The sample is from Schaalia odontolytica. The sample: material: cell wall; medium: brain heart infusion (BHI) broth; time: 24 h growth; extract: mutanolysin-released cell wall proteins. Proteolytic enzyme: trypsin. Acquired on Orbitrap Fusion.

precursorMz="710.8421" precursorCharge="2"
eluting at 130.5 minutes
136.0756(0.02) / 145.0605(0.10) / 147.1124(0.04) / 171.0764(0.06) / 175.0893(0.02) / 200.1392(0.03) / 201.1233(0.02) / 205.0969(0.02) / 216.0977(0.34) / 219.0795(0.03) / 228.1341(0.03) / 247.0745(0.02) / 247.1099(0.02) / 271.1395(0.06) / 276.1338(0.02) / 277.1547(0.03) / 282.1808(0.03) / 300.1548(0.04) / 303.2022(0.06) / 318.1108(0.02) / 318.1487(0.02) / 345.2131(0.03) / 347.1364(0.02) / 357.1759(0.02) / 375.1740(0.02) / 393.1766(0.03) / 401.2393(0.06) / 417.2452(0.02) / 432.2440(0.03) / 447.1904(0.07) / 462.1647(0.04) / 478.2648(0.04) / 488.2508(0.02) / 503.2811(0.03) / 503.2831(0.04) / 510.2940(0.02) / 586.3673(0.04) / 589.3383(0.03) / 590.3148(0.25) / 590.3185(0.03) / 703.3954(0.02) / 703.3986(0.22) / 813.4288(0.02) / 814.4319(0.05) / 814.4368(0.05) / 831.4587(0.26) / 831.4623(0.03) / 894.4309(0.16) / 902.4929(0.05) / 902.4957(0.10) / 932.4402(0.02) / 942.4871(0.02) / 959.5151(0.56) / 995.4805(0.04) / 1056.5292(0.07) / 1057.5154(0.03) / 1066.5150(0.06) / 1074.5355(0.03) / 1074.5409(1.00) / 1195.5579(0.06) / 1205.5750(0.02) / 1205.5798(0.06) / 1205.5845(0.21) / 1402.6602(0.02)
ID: SGAMDGAQLSAEGVK
Chance of being right: 99%
Modified residues: none; Formula: C57H97N17O23S; Calculated mass: 1419.6664 Da; Precursor error: +2.3 ppm; Explained intensity: 69%; Cleavages seen: 12 of 14; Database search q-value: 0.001; Measured neutral mass: 1419.670 Da
Explained peaks: 145.0605 -> b2 | 147.1124 -> y1 | 201.1233 -> internal LS | 216.0977 -> b3 | 219.0795 -> internal MD-CO | 247.0745 -> internal MD | 303.2022 -> y3 | 318.1108 -> internal AMD | 347.1364 -> b4 | 357.1759 -> internal AEGV | 432.2440 -> y4 | 462.1647 -> b5 | 503.2831 -> y5 | 590.3148 -> y6 | 703.3986 -> y7 | 814.4319 -> y8-NH3 | 831.4587 -> y8 | 902.4929 -> y9 | 942.4871 -> y10-NH3 | 959.5151 -> y10 | 1056.5292 -> y11-H2O | 1057.5154 -> y11-NH3 | 1074.5409 -> y11 | 1205.5845 -> y12